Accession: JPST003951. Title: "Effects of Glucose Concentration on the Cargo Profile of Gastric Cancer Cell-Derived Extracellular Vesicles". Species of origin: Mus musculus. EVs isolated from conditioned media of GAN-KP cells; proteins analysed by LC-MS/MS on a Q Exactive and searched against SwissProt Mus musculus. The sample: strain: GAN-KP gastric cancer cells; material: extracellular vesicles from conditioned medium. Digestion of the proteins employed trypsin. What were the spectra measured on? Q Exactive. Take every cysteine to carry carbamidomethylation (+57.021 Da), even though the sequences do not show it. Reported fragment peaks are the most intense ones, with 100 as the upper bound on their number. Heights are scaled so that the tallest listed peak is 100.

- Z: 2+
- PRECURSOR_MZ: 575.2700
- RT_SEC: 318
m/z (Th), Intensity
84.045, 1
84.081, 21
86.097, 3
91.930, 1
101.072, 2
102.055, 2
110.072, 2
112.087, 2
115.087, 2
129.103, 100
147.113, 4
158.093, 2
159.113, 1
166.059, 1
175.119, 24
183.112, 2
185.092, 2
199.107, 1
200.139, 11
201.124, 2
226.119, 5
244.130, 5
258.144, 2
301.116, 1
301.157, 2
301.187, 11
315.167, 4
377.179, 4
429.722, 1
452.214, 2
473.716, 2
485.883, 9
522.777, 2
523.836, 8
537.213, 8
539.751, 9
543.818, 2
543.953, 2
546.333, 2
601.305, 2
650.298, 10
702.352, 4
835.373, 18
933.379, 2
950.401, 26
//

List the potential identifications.
- AKDGQICSDR | 99%

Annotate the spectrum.
84.045  imm(Q-NH3)
84.081  imm(K-NH3)
86.097  imm(L/I)
101.072  imm(Q)
112.087  imm(R-NH3)
158.093  y1-NH3
175.119  y1
183.112  b2-NH3
200.139  b2
301.116  int. DGQ
315.167  b3
377.179  y3
537.213  y4
539.751  y9++
650.298  y5
835.373  y7
933.379  y8-NH3
950.401  y8

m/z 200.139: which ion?
m/z 200.139, ion b2, the first 2 residues (AK), charge 1+.

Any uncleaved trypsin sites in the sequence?
1, C-terminal to K2.

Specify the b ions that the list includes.
b2 and b3.

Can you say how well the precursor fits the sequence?
Theoretical m/z 575.2695; mass error +0.9 ppm.